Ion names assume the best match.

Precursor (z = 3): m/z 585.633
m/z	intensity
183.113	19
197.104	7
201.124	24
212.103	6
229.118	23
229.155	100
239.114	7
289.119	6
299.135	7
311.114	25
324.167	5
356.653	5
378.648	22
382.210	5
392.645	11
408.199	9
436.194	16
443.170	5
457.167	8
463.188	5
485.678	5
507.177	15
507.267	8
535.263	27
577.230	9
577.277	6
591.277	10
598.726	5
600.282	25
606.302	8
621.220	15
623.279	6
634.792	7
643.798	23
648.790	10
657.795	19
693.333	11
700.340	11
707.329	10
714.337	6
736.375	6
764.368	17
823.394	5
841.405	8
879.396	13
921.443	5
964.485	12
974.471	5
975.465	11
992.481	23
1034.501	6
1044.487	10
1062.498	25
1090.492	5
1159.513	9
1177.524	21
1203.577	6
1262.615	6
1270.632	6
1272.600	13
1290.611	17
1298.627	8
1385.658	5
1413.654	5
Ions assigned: 229.155 y2; 382.210 y7(2+); 229.118 b2; 921.443 b8; 992.481 b9; 1203.577 b11; 1290.611 b12; 714.337 b13(2+); 974.471 b9-18; 1272.600 b12-18; 201.124 a2; 964.485 a9; 1262.615 a12; 299.135 internal-PNS; 324.167 internal-SHV; 436.194 internal-PNSH; 535.263 internal-SQYR
Top hit: LDSQYRASAPNSHVPL
Reliability: 90%
Modified residues: none; Formula: C76H119N23O25; Theoretical neutral mass: 1753.8747 Da; Matched intensity: 37%; Protein match: Eosinophil peroxidase (Epx, P49290); Protein positions: 485-500; Order not shown by the fragments: L1-D2, S3-S8, P10-N11, P15-L16

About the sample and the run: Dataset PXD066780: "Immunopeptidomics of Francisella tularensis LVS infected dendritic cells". Data were acquired on peptides that had not been treated with a protease. The data come from Q Exactive.